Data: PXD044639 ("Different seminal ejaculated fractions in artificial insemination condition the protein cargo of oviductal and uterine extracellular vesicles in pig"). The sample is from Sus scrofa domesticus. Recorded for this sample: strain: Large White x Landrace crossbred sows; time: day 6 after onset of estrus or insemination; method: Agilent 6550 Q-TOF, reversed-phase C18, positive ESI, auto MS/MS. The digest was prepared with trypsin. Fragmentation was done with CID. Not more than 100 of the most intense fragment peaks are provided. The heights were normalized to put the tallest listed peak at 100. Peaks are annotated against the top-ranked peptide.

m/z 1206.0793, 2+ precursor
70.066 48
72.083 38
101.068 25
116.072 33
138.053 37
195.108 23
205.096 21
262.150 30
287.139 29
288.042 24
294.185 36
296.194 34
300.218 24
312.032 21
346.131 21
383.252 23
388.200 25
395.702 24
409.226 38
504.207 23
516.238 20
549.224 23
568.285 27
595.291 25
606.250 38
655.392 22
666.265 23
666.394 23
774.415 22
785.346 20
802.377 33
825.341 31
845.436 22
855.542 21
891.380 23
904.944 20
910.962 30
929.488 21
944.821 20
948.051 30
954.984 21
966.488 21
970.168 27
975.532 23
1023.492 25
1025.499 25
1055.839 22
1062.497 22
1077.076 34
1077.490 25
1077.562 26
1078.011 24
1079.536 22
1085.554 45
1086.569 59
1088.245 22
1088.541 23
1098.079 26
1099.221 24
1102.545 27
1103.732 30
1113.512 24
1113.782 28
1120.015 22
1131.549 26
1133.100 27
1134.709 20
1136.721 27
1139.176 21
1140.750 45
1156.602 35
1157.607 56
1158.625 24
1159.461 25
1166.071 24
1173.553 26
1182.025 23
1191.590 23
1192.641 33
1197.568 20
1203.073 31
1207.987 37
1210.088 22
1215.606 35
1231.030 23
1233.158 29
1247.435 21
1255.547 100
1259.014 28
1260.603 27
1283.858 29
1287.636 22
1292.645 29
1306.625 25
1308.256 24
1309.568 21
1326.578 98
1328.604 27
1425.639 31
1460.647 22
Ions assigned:
- imm. P, 70.066
- imm. V, 72.083
- b2, 205.096
- y2, 262.150
- y3, 409.226
- y5, 595.291
- b6, 606.250
- b8-NH3, 785.346
- b8, 802.377
- y7, 825.341
- b11, 1085.554
- b12, 1156.602
- parent-NH3^2, 1197.568
- y10, 1255.547
- y11-NH3, 1309.568
- y11, 1326.578
- y12, 1425.639
Peptide: GFTGQDPVALVAPFWDDADFSR (highly likely, 90%)
Share of listed intensity explained: 24% | Bond coverage: 10 of 21 | Order not shown by the fragments: G1-F2, T3-D6, P7-V8, A9-L10, P13-W15, A18-D19, S21-R22